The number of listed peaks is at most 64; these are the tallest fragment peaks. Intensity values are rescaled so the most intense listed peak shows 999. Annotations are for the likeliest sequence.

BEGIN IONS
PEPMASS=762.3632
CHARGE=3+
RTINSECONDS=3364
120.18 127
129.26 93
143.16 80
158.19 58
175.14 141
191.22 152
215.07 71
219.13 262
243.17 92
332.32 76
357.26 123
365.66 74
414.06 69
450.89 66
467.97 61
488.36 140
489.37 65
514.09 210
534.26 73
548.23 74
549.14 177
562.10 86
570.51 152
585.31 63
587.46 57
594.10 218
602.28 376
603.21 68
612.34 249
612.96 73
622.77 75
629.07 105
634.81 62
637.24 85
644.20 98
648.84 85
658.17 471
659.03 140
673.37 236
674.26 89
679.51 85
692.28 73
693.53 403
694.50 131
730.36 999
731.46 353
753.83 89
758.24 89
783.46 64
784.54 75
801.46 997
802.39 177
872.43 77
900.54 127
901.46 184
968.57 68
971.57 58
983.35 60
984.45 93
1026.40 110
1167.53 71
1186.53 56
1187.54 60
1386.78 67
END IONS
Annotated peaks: 175.14 -> y1, 488.36 -> y5, 602.28 -> y6, 673.37 -> y7, 730.36 -> y8, 365.66 -> y8^2, 801.46 -> y9, 900.54 -> y10, 450.89 -> y10^2, 971.57 -> y11, 219.13 -> b2, 332.32 -> b3, 1026.40 -> b9, 514.09 -> b9^2, 1186.53 -> b10, 594.10 -> b10^2, 658.17 -> b11^2, 693.53 -> b12^2, 158.19 -> y1-17, 783.46 -> y9-18, 968.57 -> y19-18^2, 648.84 -> b11-18^2, 191.22 -> a2, 120.18 -> Imm-F, 603.21 -> y6 isotope, 674.26 -> y7 isotope, 731.46 -> y8 isotope, 802.39 -> y9 isotope
Top hit: AFIEALHDEC(+57.02)QAVAGANGNAAR (0.99)
Molecular formula: C95H149N31O33S
Theoretical neutral mass: 2284.0655 Da
Explained intensity: 65%
Neutral mass: 2284.068 Da
Order taken from the database: A1-F2, E4-E9, G18-A21

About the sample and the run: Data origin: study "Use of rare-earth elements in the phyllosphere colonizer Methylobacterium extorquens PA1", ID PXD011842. Species sampled: Methylorubrum extorquens PA1. Conditions of this sample: strain: PA1; material: bacterial cells. The proteins had been digested by trypsin. MS instrument: Orbitrap Fusion | fragmentation: HCD. Expect fragment mass errors of up to 0.5 m/z.